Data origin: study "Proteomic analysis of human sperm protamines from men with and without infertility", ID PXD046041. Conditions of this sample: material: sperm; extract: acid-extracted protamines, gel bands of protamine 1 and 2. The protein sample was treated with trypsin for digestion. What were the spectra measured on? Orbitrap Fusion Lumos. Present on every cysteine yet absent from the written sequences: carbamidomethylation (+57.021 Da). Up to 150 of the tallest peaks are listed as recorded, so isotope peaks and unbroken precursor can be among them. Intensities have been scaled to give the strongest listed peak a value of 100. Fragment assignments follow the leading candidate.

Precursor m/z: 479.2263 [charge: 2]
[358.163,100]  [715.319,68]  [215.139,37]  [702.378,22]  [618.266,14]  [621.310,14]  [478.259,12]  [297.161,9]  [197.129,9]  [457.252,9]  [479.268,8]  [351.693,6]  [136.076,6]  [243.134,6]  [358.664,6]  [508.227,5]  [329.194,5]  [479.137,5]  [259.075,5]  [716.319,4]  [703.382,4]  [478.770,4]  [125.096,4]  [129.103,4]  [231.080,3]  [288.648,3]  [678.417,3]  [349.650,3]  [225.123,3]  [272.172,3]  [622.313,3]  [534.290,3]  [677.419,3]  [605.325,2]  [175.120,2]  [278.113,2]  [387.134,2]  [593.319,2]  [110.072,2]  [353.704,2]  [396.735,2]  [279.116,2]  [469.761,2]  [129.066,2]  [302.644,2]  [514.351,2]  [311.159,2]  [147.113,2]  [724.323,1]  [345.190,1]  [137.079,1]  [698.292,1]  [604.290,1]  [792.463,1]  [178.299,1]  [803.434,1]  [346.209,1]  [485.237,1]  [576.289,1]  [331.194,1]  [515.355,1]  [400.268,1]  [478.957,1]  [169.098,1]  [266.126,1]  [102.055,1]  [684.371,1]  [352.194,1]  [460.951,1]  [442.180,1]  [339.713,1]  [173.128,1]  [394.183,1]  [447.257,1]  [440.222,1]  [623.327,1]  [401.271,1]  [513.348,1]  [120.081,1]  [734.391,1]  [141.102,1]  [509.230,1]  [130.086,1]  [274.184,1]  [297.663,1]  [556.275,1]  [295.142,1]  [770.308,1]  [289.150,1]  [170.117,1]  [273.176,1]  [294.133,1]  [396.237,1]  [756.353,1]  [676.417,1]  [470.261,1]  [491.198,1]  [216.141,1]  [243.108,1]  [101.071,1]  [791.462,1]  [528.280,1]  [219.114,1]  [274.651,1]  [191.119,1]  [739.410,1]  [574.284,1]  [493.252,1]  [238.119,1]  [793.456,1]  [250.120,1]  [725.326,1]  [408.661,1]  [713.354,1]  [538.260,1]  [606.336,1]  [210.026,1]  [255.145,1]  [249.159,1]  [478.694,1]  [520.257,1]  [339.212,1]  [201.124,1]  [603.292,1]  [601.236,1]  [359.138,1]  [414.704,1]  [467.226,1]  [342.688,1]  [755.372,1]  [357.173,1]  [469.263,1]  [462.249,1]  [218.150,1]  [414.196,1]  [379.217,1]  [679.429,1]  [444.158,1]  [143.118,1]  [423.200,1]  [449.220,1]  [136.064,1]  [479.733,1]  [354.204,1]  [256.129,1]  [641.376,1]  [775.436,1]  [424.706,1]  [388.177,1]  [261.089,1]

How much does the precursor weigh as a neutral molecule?
(m/z − 1.00728) × 2 = 956.438 Da.

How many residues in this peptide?
Its length is 8 residues.

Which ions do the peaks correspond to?
y1 +R at 175.120, y2 +P at 272.172, y3 +G at 329.194, y5 +CQ[Deamidated] at 618.266, y6 +P at 715.319, y6(2+) at 358.163, y7(2+) +I at 414.704, b2 +EI at 243.134, y2-17 at 255.145, y4-18 at 440.222, y5-17 at 601.236, y6-17 at 698.292, y6-17(2+) at 349.650, b2-18 at 225.123, a1 at 102.055, a2 at 215.139, PCQ[Deamidated] internal at 387.134, PCQ[Deamidated]G internal at 444.158, a2+i at 216.141, y2+i at 273.176, y6(2+)+i at 358.664, y6+i at 716.319

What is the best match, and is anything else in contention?
EIPCQ[Deamidated]GPR (98%)

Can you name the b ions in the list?
b2.

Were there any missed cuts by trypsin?
No site was missed.

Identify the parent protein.
A-kinase anchor protein 3 (AKAP3, O75969), residues 105 to 112.